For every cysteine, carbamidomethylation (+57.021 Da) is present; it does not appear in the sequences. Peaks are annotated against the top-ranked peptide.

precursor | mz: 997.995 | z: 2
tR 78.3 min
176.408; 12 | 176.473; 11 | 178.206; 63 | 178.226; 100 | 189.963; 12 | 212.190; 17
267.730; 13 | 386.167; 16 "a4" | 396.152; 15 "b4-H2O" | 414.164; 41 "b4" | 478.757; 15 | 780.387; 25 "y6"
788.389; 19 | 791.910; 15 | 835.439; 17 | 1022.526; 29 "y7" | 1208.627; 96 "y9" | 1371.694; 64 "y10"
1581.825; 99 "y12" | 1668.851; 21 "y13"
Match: DPNSPLYSVK(+114.04)SFEELR
Reliability: probable, 90%
Also possible: none
Calculated mass: 1993.9745 Da
Matched intensity: 58%

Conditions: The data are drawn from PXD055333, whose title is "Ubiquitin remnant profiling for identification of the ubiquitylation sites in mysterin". The sample was sourced from Homo sapiens. Conditions of this sample: strain: HEK293T; material: cells; genotype: mysterin RING finger mutant (H4014N) overexpression; extract: K-ε-GG ubiquitin remnant peptide enrichment. The protease here was trypsin. Setup: Orbitrap Fusion Lumos, HCD.